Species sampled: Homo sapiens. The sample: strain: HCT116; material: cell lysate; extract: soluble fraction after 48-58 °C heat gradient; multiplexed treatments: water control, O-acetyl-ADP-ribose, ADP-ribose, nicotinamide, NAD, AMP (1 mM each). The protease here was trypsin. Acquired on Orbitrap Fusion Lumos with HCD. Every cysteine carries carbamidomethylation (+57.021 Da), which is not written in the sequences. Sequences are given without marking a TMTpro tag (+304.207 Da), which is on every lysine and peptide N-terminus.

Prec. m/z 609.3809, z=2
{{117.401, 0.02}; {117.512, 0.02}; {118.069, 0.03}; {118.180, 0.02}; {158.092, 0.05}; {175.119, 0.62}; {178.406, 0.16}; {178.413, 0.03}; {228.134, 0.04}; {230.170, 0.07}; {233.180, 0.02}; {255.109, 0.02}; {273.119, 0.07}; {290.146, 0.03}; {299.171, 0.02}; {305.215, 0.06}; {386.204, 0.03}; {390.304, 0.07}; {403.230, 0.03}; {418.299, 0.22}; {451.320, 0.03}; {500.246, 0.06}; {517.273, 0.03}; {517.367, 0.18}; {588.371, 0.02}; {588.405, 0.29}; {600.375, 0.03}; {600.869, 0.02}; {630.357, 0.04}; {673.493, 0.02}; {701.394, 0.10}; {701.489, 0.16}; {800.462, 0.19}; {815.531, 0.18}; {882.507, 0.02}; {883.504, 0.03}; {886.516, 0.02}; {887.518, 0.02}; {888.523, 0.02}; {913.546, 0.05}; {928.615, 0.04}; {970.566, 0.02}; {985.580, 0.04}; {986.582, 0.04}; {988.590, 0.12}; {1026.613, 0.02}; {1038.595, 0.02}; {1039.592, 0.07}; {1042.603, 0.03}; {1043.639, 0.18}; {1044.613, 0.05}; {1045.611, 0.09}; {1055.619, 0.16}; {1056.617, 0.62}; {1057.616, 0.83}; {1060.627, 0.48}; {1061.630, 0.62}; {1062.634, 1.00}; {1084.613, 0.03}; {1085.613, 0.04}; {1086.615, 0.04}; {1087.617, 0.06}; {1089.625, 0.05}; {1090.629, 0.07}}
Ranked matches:
- LVALNLDR - very high, 99%
PTMs: only the fixed ones | Formula: C48[13C]7H97N13[15N]2O15 | Theoretical neutral mass: 1216.7464 Da | Precursor mass error: +0.7 ppm | Explained intensity: 35% | Bonds covered: 7 of 7 | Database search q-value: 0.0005 | Species: Homo sapiens | Observed mass: 1216.747 Da
Peak assignments: 158.092: y1-NH3 | 175.119: y1 | 273.119: y2-NH3 | 290.146: y2 | 299.171: internal-ALN | 305.215: cleaved tag | 386.204: y3-NH3 | 390.304: a1 | 403.230: y3 | 418.299: b1 | 500.246: y4-NH3 | 517.273: y4 | 517.367: b2 | 588.405: b3 | 600.375: prec-H2O++ | 600.869: prec-NH3++ | 630.357: y5 | 673.493: a4 | 701.394: y6 | 701.489: b4 | 800.462: y7 | 815.531: b5 | 928.615: b6 | 1026.613: b7-NH3 | 1043.639: b7